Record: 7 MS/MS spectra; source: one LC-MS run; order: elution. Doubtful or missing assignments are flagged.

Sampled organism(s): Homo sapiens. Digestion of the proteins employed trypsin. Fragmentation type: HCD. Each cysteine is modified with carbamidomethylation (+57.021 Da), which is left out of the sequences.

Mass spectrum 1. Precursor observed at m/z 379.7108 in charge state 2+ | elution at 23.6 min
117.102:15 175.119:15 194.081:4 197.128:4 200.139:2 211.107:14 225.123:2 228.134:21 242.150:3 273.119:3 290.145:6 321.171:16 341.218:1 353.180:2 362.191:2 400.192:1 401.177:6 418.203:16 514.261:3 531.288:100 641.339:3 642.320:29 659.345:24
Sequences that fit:
1) VQLQDR, 99%
Theoretical neutral mass: 757.4083 Da
Bonds covered: 5 of 5
Observed mass: 757.407 Da
Stretches of unproven order: none
Fragment ions:
| m/z | ion |
|---|---|
| 175.119 | y1 |
| 290.145 | y2 |
| 418.203 | y3 |
| 531.288 | y4 |
| 659.345 | y5 |
| 228.134 | b2 |
| 341.218 | b3 |
| 273.119 | y2-17 |
| 400.192 | y3-18 |
| 401.177 | y3-17 |
| 514.261 | y4-17 |
| 641.339 | y5-18 |
| 642.320 | y5-17 |
| 321.171 | y5-18^2 |
| 211.107 | b2-17 |
| 200.139 | a2 |
| 242.150 | int(QL) |

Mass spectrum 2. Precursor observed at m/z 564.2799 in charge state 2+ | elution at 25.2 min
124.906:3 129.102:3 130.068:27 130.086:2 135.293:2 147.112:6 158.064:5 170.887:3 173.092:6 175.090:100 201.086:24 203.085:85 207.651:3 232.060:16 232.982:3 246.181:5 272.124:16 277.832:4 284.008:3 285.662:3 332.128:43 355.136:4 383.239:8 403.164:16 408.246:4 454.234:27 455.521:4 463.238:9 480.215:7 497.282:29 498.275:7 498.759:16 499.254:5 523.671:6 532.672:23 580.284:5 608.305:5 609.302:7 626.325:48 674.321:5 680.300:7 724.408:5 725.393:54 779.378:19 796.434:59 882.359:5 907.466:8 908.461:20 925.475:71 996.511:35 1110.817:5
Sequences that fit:
1) MAEAVQ(+0.98)NHVK, 80%
2) MAEAVQN(+0.98)HVK, 20%
The doubt is over which residue is modified.
Observed mass: 1126.545 Da
Fragment ions, taking the likeliest candidate:
| m/z | ion |
|---|---|
| 147.112 | y1 |
| 246.181 | y2 |
| 383.239 | y3 |
| 497.282 | y4 |
| 626.325 | y5 |
| 725.393 | y6 |
| 796.434 | y7 |
| 925.475 | y8 |
| 463.238 | y8^2 |
| 996.511 | y9 |
| 498.759 | y9^2 |
| 203.085 | b2 |
| 332.128 | b3 |
| 403.164 | b4 |
| 129.102 | y1-18 |
| 130.086 | y1-17 |
| 609.302 | y5-17 |
| 907.466 | y8-18 |
| 454.234 | y8-18^2 |
| 175.090 | a2 |
| 173.092 | int(AE-28) |
| 201.086 | int(AE) |
| 272.124 | int(AEA) |

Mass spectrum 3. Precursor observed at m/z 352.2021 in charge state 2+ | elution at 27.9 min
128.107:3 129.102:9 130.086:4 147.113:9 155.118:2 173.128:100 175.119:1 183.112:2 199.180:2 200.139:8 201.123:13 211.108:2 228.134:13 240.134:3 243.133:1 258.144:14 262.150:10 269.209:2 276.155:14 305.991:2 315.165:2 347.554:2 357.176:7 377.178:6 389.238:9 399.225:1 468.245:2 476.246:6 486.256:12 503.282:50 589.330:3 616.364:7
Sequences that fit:
1) SLNLEK, 99%
Theoretical neutral mass: 702.3912 Da
Bonds covered: 5 of 5
Observed mass: 702.390 Da
Stretches of unproven order: none
Fragment ions:
| m/z | ion |
|---|---|
| 147.113 | y1 |
| 276.155 | y2 |
| 389.238 | y3 |
| 503.282 | y4 |
| 616.364 | y5 |
| 201.123 | b2 |
| 315.165 | b3 |
| 129.102 | y1-18 |
| 130.086 | y1-17 |
| 258.144 | y2-18 |
| 486.256 | y4-17 |
| 183.112 | b2-18 |
| 173.128 | a2 |
| 200.139 | int(LN-28) |
| 228.134 | int(LN) |
| 243.133 | int(LE) |
| 357.176 | int(NLE) |

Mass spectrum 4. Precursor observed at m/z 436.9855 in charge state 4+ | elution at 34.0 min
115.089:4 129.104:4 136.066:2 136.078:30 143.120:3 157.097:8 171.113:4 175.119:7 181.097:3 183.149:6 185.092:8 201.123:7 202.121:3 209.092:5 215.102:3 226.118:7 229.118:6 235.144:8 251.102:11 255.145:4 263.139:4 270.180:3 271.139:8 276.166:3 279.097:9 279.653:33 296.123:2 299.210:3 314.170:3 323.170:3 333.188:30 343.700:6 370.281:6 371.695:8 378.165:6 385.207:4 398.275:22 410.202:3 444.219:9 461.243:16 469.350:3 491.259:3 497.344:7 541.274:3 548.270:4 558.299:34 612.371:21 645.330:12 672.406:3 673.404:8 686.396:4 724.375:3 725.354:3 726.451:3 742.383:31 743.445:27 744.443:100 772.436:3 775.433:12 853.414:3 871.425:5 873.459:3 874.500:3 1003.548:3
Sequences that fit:
1) KVAVVDYVEPSPQGTR, 99%
Theoretical neutral mass: 1743.9155 Da
Bonds covered: 13 of 15
Observed mass: 1743.913 Da
Stretches of unproven order: K1-A3
Fragment ions:
| m/z | ion |
|---|---|
| 175.119 | y1 |
| 276.166 | y2 |
| 333.188 | y3 |
| 461.243 | y4 |
| 558.299 | y5 |
| 279.653 | y5^2 |
| 645.330 | y6 |
| 323.170 | y6^2 |
| 742.383 | y7 |
| 371.695 | y7^2 |
| 871.425 | y8 |
| 299.210 | b3 |
| 398.275 | b4 |
| 497.344 | b5 |
| 612.371 | b6 |
| 775.433 | b7 |
| 874.500 | b8 |
| 1003.548 | b9 |
| 444.219 | y4-17 |
| 541.274 | y5-17 |
| 271.139 | y5-17^2 |
| 724.375 | y7-18 |
| 725.354 | y7-17 |
| 853.414 | y8-18 |
| 370.281 | a4 |
| 469.350 | a5 |
| 157.097 | int(PS-28) |
| 171.113 | int(VA) |
| 185.092 | int(PS) |
| 201.123 | int(VE-28) |
| 215.102 | int(VD) |
| 226.118 | int(PQ) |
| 229.118 | int(VE) |
| 235.144 | int(YV-28) |
| 251.102 | int(DY-28) |
| 263.139 | int(YV) |
| 270.180 | int(VAV) |
| 279.097 | int(DY) |
| 314.170 | int(VVD) |
| 378.165 | int(VDY) |
| 385.207 | int(AVVD) |
| 410.202 | int(PSPQ) |
| 136.078 | imm(Y) |

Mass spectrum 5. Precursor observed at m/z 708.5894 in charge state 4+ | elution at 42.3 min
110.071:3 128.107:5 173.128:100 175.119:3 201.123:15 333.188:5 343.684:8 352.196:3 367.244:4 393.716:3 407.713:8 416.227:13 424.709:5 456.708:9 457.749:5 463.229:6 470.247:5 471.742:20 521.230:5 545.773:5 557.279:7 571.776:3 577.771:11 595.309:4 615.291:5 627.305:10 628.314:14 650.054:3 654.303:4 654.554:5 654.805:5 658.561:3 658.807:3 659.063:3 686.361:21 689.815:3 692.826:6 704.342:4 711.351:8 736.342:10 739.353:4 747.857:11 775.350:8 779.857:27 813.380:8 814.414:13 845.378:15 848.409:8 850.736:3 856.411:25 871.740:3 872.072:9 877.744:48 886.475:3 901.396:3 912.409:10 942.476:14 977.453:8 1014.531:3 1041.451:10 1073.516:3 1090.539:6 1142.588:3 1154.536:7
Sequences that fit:
1) SIPLRGFDQQMSSMVIEHM(+15.99)ASHGTR, 99%
Theoretical neutral mass: 2830.3313 Da
Bonds covered: 17 of 24
Observed mass: 2830.328 Da
Stretches of unproven order: S1-I2, P3-D8, G23-T24
Fragment ions:
| m/z | ion |
|---|---|
| 175.119 | y1 |
| 333.188 | y3 |
| 470.247 | y4 |
| 557.279 | y5 |
| 628.314 | y6 |
| 775.350 | y7 |
| 912.409 | y8 |
| 456.708 | y8^2 |
| 1041.451 | y9 |
| 521.230 | y9^2 |
| 1154.536 | y10 |
| 577.771 | y10^2 |
| 627.305 | y11^2 |
| 692.826 | y12^2 |
| 736.342 | y13^2 |
| 779.857 | y14^2 |
| 845.378 | y15^2 |
| 877.744 | y23^3 |
| 658.561 | y23^4 |
| 201.123 | b2 |
| 886.475 | b8 |
| 1014.531 | b9 |
| 1142.588 | b10 |
| 711.351 | y7-64 |
| 848.409 | y8-64 |
| 424.709 | y8-64^2 |
| 977.453 | y9-64 |
| 1090.539 | y10-64 |
| 545.773 | y10-64^2 |
| 595.309 | y11-64^2 |
| 704.342 | y13-64^2 |
| 747.857 | y14-64^2 |
| 813.380 | y15-64^2 |
| 173.128 | a2 |
| 367.244 | int(PLR) |
| 686.361 | int(PLRGFD) |
| 110.071 | imm(H) |
| 658.807 | y23^4+i |
| 659.063 | y23^4+2i |

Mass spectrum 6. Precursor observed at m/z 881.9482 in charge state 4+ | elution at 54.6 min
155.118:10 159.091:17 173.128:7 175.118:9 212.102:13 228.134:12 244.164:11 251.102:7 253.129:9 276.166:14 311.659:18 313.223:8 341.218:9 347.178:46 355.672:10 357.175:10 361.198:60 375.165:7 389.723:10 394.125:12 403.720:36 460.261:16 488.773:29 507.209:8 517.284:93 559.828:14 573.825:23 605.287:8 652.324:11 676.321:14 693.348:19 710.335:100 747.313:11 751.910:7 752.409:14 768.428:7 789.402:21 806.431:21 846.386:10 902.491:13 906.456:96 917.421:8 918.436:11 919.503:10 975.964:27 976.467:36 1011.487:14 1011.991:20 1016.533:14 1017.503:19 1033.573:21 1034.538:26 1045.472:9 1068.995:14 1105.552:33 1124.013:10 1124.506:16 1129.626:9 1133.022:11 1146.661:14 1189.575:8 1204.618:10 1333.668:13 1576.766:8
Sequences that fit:
1) (+42.01)-LMHQAALLGGLIQDAPNYGWEVAQPVPHDWR, 90%
Theoretical neutral mass: 3523.7459 Da
Bonds covered: 14 of 30
Observed mass: 3523.764 Da
Stretches of unproven order: L1-G10, P16-Y18, G19-W20, A23-Q24, P25-V26, P27-D29
Fragment ions:
| m/z | ion |
|---|---|
| 175.118 | y1 |
| 361.198 | y2 |
| 710.335 | y5 |
| 355.672 | y5^2 |
| 906.456 | y7 |
| 1105.552 | y9 |
| 1204.618 | y10 |
| 1333.668 | y11 |
| 1576.766 | y13 |
| 975.964 | y16^2 |
| 1011.487 | y17^2 |
| 1068.995 | y18^2 |
| 1133.022 | y19^2 |
| 1189.575 | y20^2 |
| 1034.538 | b10 |
| 752.409 | b14^2 |
| 918.436 | y15-18^2 |
| 1124.013 | y19-18^2 |
| 1124.506 | y19-17^2 |
| 605.287 | b5-18 |
| 676.321 | b6-18 |
| 789.402 | b7-18 |
| 902.491 | b8-18 |
| 1016.533 | b10-18 |
| 1129.626 | b11-18 |
| 212.102 | int(PN) |
| 228.134 | int(LGG) |
| 341.218 | int(LLGG) |
| 357.175 | int(IQD) |
| 375.165 | int(PNY) |
| 747.313 | int(PNYGWE) |
| 159.091 | imm(W) |
| 976.467 | y16^2+i |
| 1011.991 | y17^2+i |

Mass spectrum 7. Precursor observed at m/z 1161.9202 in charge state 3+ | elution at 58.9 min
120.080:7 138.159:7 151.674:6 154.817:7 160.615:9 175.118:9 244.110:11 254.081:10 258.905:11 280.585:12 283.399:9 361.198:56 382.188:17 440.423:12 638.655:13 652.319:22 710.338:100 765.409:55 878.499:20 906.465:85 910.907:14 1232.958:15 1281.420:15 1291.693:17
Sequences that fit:
1) LMHQAALLGGLIQDAPNYGWEVAQPVPHDWR at M+1, 90%
Theoretical neutral mass: 3481.7354 Da
Bonds covered: 8 of 30
Observed mass: 3482.739 Da (M+1 peak)
Stretches of unproven order: L1-H3, Q4-A6, G9-Q24, P25-V26, P27-D29
Fragment ions:
| m/z | ion |
|---|---|
| 175.118 | y1 |
| 361.198 | y2 |
| 710.338 | y5 |
| 906.465 | y7 |
| 382.188 | b3 |
| 652.319 | b6 |
| 765.409 | b7 |
| 878.499 | b8 |
| 244.110 | int(GW) |